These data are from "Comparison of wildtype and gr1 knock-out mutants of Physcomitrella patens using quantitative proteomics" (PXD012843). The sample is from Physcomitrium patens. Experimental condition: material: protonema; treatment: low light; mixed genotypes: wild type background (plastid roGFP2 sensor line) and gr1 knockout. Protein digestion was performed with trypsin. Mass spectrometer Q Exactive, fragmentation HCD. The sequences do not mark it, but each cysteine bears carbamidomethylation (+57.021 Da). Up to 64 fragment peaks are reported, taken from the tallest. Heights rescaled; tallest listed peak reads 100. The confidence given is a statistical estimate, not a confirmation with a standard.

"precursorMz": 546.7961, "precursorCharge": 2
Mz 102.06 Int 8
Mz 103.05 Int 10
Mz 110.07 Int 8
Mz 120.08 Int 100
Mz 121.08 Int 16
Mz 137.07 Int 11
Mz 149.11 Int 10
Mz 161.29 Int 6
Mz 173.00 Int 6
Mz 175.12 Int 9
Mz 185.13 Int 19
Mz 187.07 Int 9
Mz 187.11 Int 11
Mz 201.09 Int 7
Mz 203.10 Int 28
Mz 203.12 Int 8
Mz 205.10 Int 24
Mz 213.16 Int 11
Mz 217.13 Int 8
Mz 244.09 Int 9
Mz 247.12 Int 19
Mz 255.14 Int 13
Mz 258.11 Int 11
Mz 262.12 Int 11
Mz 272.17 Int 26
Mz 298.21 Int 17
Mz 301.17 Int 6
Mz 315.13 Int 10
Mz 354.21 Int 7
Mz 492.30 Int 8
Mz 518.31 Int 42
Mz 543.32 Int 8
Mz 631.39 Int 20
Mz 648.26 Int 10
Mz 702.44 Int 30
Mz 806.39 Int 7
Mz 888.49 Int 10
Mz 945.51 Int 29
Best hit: FGGEAIFVPR (99%)
Explained intensity: 66% | Backbone bonds with an ion: 8 of 9 | Protein: carotenoid 9,10-dioxygenase (LOC112275097, A9RJA4) | Observed mass: 1091.578 Da
Annotation: 102.06 -> immonium E, 120.08 -> immonium F, 175.12 -> y1, 185.13 -> internal AI, 187.07 -> internal GE, 201.09 -> internal EA, 205.10 -> b2, 244.09 -> internal GGE, 255.14 -> y2-NH3, 258.11 -> internal GEA, 262.12 -> b3, 272.17 -> y2, 315.13 -> internal GGEA, 354.21 -> y3-NH3, 518.31 -> y4, 631.39 -> y5, 702.44 -> y6, 888.49 -> y8, 945.51 -> y9